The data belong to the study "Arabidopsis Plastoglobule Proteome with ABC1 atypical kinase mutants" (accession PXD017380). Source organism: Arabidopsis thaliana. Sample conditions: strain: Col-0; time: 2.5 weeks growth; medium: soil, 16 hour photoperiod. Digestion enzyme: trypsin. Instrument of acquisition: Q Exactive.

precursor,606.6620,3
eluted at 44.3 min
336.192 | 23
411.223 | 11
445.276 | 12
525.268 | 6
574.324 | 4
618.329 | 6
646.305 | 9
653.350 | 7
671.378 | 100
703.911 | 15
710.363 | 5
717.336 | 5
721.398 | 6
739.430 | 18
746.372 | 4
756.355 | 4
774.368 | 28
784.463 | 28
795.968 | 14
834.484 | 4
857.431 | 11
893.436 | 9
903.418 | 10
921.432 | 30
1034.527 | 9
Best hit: WAM[+15.9949]LGAAGFIIPEALNK
Reliability: very strong, 99%
Error: +5.3 ppm; Matched intensity: 80%; Cleavages seen: 8 of 16; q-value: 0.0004; Measured neutral mass: 1816.964 Da
Fragment ions:
- y6^2, 336.192
- y4, 445.276
- int. PEALN, 525.268
- y5, 574.324
- b6, 646.305
- b7-64, 653.350
- y6, 671.378
- b8-64, 710.363
- b7, 717.336
- a8, 746.372
- b8-18, 756.355
- b8, 774.368
- y7, 784.463
- b9-64, 857.431
- a9, 893.436
- b9-18, 903.418
- b9, 921.432
- b10, 1034.527